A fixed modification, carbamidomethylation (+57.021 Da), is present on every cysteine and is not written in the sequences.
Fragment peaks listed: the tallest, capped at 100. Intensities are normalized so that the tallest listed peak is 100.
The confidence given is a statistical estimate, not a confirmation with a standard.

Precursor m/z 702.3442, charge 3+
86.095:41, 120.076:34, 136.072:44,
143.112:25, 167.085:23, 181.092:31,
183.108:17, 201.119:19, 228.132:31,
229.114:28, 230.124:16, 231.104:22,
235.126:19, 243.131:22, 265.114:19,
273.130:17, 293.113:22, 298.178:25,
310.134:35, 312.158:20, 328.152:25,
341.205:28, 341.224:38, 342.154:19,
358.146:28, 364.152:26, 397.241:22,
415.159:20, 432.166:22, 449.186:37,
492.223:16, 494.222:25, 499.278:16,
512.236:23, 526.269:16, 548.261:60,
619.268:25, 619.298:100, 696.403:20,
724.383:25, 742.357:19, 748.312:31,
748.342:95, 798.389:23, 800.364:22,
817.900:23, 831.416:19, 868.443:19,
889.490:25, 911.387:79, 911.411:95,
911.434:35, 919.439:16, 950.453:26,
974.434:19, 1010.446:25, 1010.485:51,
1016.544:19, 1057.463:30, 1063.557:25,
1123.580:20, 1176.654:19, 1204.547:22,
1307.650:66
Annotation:
449.186 y3 +CNR
548.261 y4 +V
619.298 y5 +A
748.342 y6 +E
911.411 y7 +Y
1010.485 y8 +V
1307.650 y11 +PSL
817.900 y14++ +PTE
229.114 b2 +EV
798.389 b7
432.166 y3-NH3
298.178 int. PSL
328.152 int. PTE
364.152 int. YEA
512.236 int. PTEPS
86.095 immonium L/I
Peptide call: EVELPTEPSLVYEAVCNR
Probability correct: 99%
Modified residues: only the fixed ones
Formula: C91H145N23O32S
Monoisotopic mass: 2104.0147 Da
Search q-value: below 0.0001

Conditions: The origin of the sample is Homo sapiens. Deep one-shot shotgun proteome profiling of an adult human dermal fibroblast cell line using a two-meter monolithic silica C18 capillary column without prefractionation. Triplicate measurements were merged to build a customised protein database for a project on iPS cells. The proteins had been digested by trypsin. Instrument | TripleTOF 5600.